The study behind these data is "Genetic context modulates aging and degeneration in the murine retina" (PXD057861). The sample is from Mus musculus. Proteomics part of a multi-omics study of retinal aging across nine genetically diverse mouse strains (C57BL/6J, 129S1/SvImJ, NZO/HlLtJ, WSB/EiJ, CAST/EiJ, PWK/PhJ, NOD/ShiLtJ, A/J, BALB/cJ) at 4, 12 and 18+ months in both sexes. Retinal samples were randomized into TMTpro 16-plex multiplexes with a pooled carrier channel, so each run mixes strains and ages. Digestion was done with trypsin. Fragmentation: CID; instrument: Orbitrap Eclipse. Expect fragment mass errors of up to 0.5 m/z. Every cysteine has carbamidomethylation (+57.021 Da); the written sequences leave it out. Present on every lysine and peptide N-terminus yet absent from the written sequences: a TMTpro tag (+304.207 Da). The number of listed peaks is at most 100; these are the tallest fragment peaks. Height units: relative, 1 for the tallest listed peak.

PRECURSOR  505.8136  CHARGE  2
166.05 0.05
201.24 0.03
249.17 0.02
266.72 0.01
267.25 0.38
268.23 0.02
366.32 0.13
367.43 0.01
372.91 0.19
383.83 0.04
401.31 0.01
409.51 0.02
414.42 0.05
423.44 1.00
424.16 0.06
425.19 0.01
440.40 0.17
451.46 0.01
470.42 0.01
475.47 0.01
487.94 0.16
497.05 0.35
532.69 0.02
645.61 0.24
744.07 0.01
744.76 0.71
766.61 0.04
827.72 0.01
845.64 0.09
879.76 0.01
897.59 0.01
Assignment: GIGIVTF
Estimated probability: 0.99
Next best: nothing close
Molecular formula: C42[13C]7H80N8[15N]2O12 | Calculated mass: 1009.6133 Da | Intensity explained: 50% | Protein's organism: Mus musculus | Cleavage: one end was not made by the enzyme | Order taken from the database: G1-I4
Identified fragments:
  744.76 b5
  267.25 y2
  497.05 precursor-H2O++
  645.61 b4
  366.32 y3
  845.64 b6
  166.05 y1
  367.43 y3 isotope